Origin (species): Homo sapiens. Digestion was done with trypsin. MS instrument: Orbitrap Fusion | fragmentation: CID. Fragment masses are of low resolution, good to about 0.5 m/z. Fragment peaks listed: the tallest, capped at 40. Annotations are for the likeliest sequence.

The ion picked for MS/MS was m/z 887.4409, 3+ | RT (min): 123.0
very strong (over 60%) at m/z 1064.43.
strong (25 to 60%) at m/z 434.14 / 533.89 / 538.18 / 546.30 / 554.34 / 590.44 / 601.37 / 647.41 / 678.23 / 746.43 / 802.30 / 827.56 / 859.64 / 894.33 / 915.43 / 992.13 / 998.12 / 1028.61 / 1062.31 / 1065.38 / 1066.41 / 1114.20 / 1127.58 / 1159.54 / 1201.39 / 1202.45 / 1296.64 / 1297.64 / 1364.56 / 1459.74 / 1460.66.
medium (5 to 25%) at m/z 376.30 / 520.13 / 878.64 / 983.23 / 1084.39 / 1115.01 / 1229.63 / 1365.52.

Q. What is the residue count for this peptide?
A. The peptide is 20 residues long.

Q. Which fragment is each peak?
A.
y3 434.14
b3 554.34
y10²⁺ 601.37
y5 678.23
b12²⁺ 827.56
y7 894.33
b15-H2O²⁺ 983.23
b15²⁺ 992.13
y9 1064.43
y9+i 1065.38
b7 1084.39
b17²⁺ 1114.20
y19²⁺ 1159.54
y10 1201.39
y10+i 1202.45
b9 1296.64
b9+i 1297.64
y11 1364.56
y11+i 1365.52
b10 1459.74
b10+i 1460.66

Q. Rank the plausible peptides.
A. [+229.1629]-NPIWNETLVYHGITDEDMQR
ID confidence: 99%

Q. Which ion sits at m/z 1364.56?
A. It is y11 at m/z 1364.56: the last 11 residues (YHGITDEDMQR), charge 1+.

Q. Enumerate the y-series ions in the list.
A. y3, y5, y7, y9, y10, y11 and y19.

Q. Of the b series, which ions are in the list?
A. b3, b7, b9, b10, b12, b15 and b17.